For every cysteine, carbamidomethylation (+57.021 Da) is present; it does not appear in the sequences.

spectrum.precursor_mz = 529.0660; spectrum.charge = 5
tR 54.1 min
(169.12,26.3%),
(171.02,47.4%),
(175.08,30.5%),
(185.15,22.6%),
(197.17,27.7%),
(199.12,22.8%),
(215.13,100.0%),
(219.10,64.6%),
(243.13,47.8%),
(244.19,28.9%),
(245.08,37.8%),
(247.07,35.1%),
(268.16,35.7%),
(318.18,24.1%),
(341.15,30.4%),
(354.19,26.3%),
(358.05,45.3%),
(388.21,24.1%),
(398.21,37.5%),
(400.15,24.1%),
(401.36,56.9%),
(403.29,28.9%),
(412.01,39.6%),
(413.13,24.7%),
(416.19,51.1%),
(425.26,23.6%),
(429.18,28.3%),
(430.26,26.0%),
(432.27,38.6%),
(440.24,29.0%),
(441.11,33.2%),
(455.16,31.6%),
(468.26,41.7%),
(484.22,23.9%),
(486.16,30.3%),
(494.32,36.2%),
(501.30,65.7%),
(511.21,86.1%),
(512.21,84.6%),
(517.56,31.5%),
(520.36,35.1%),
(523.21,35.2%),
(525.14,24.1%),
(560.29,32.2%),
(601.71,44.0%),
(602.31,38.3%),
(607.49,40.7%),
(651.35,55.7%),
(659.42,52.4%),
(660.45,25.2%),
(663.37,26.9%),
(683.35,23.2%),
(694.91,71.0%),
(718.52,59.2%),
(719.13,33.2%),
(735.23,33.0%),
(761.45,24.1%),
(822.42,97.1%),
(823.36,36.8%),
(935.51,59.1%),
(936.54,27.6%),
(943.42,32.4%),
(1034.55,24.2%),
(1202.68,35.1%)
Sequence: IEDMAMMTHLHEPAVLYNLKER
ID confidence: very high, 99%
Modified residues: none; Elemental formula: C115H185N31O34S3; Calculated mass: 2640.2862 Da; Intensity explained: 35%; Backbone bonds with an ion: 12 of 21; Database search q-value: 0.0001; Observed mass: 2640.294 Da; Stretches of unproven order: I1-E2, D3-M4, M7-L10, H11-E12, P13-A14, N18-L19, K20-E21
Assignments:
(169.12,26.3%) "none",
(171.02,47.4%) "none",
(175.08,30.5%) "y1",
(185.15,22.6%) "none",
(197.17,27.7%) "none",
(199.12,22.8%) "none",
(215.13,100.0%) "a2",
(219.10,64.6%) "none",
(243.13,47.8%) "b2",
(244.19,28.9%) "none",
(245.08,37.8%) "none",
(247.07,35.1%) "none",
(268.16,35.7%) "none",
(318.18,24.1%) "none",
(341.15,30.4%) "none",
(354.19,26.3%) "none",
(358.05,45.3%) "none",
(388.21,24.1%) "none",
(398.21,37.5%) "none",
(400.15,24.1%) "none",
(401.36,56.9%) "none",
(403.29,28.9%) "none",
(412.01,39.6%) "none",
(413.13,24.7%) "none",
(416.19,51.1%) "none",
(425.26,23.6%) "none",
(429.18,28.3%) "none",
(430.26,26.0%) "none",
(432.27,38.6%) "y3",
(440.24,29.0%) "none",
(441.11,33.2%) "none",
(455.16,31.6%) "none",
(468.26,41.7%) "none",
(484.22,23.9%) "none",
(486.16,30.3%) "none",
(494.32,36.2%) "none",
(501.30,65.7%) "none",
(511.21,86.1%) "none",
(512.21,84.6%) "none",
(517.56,31.5%) "none",
(520.36,35.1%) "none",
(523.21,35.2%) "none",
(525.14,24.1%) "none",
(560.29,32.2%) "b5",
(601.71,44.0%) "none",
(602.31,38.3%) "none",
(607.49,40.7%) "y15^3+ or b16^3+",
(651.35,55.7%) "y16^3+",
(659.42,52.4%) "y5",
(660.45,25.2%) "y5 iso1",
(663.37,26.9%) "a6",
(683.35,23.2%) "none",
(694.91,71.0%) "y17^3+",
(718.52,59.2%) "y18^3+",
(719.13,33.2%) "none",
(735.23,33.0%) "y12^2+",
(761.45,24.1%) "none",
(822.42,97.1%) "y6",
(823.36,36.8%) "y6 iso1",
(935.51,59.1%) "y7",
(936.54,27.6%) "y7 iso1",
(943.42,32.4%) "none",
(1034.55,24.2%) "y8",
(1202.68,35.1%) "y10"

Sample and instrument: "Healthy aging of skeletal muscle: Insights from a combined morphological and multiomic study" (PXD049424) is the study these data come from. Sample species: Homo sapiens. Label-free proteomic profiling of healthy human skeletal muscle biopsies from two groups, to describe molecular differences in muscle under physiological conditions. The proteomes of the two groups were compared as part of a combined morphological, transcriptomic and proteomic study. Sample conditions: material: skeletal muscle biopsy; clinical group: healthy (no neuromuscular disorder); extract: whole tissue protein lysate, tryptic digest. The proteins had been digested by trypsin. Acquisition: HCD on Orbitrap Fusion Lumos. Fragment m/z values are accurate only to about 0.5.